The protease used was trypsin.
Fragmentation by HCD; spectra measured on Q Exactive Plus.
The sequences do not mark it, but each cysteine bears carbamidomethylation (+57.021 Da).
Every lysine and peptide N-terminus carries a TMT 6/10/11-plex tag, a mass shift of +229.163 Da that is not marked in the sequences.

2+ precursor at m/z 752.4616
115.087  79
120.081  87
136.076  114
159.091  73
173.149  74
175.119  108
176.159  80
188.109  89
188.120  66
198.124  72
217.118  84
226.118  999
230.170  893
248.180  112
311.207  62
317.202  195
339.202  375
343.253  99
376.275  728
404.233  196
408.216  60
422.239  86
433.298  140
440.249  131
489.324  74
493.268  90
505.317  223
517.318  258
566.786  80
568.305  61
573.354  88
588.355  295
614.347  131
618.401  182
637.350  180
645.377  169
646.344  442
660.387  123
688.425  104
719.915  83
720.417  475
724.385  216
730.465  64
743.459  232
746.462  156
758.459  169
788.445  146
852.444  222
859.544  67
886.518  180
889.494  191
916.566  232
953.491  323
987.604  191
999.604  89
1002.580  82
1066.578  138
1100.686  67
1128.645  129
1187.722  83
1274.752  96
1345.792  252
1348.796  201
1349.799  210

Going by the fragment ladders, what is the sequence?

The precursor, m/z 752.4616 with charge state 2+, has neutral mass 1502.909 Da.

Starting from water plus a proton (19.018), the y series reads from the C-terminus:
y1 376.275: +357.257 = K(+229.16)
y2 505.317: +129.042 = E
y3 618.401: +113.084 = L/I
y4 746.462: +128.061 = Q
y5 859.544: +113.082 = L/I
y6 916.566: +57.022 = G
y7 987.604: +71.038 = A
y8 1100.686: +113.082 = L/I
y9 1187.722: +87.036 = S
What remains between the final y ion and the whole peptide (MH+)? 316.19 = S with the terminal +229.16

b-ion ladder, read starting at the N-terminus, from a single proton (1.007):
b1 317.202: +316.195 = S with the terminal +229.16
b2 404.233: +87.031 = S
b3 517.318: +113.085 = L/I
b4 588.355: +71.037 = A
b5 645.377: +57.022 = G
b6 758.459: +113.082 = L/I
b7 886.518: +128.059 = Q
b8 999.604: +113.086 = L/I
b9 1128.645: +129.041 = E
Step from the final b ion to the whole peptide (MH+ - H2O): 357.26 = K(+229.16)

Calculated mass 1502.907 Da; matched peptide SSLAGLQLEK. The mass differences alone cannot distinguish L from I.

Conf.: firm, 99%
Peak annotations: 230.170 [whole tag], 317.202 [b1+], 376.275 [y1+], 404.233 [b2+], 489.324 [a3+], 505.317 [y2+], 517.318 [b3+], 588.355 [b4+], 618.401 [y3+], 645.377 [b5+], 730.465 [a6+], 743.459 [prec-H2O++], 746.462 [y4+], 758.459 [b6+], 859.544 [y5+], 886.518 [b7+], 916.566 [y6+], 987.604 [y7+], 999.604 [b8+], 1100.686 [y8+], 1128.645 [b9+], 1187.722 [y9+]